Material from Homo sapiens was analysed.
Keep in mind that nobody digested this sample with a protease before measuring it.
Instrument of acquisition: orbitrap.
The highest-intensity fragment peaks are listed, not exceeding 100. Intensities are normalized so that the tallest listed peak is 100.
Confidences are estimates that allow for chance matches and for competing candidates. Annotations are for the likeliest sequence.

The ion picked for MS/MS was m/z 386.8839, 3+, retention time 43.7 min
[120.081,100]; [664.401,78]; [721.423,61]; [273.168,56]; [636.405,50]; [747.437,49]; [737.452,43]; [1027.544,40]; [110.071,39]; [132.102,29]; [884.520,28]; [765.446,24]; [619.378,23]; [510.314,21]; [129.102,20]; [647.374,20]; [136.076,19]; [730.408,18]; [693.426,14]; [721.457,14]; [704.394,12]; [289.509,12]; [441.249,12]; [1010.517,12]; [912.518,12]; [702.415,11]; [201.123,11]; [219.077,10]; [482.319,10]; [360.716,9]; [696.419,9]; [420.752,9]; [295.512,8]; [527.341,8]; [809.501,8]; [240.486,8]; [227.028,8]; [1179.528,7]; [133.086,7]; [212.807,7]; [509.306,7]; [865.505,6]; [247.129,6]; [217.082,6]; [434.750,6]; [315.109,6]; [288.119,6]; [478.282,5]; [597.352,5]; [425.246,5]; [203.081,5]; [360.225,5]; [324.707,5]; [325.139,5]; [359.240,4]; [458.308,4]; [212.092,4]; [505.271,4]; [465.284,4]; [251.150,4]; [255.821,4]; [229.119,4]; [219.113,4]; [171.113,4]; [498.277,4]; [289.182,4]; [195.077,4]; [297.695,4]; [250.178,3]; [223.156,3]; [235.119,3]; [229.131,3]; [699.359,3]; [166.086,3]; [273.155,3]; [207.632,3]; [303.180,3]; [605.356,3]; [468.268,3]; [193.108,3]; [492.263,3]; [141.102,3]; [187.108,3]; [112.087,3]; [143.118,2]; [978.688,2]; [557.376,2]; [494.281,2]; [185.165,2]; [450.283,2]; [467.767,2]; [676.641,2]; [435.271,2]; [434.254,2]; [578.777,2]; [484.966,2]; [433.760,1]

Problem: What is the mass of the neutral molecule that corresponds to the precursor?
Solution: 1157.630 Da, i.e. (m/z − 1.00728) × 3.

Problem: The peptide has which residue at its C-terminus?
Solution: It is leucine or isoleucine (L/I).

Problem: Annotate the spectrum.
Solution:
110.071,immonium H
112.087,immonium R-NH3
120.081,immonium F
132.102,y(1)
207.632,b(3)++
229.119,y(2)-H2O
247.129,y(2)
505.271,b(8)-H2O++
510.314,b(4)-NH3
527.341,b(4)
636.405,a(5)
647.374,b(5)-NH3
664.401,b(5)
737.452,a(6)
747.437,b(6)-H2O
765.446,b(6)
884.520,a(7)
912.518,b(7)
1010.517,b(8)-NH3
1027.544,b(8)

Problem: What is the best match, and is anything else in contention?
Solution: RRTLHTFDL
Confidence in the match: firm, 99%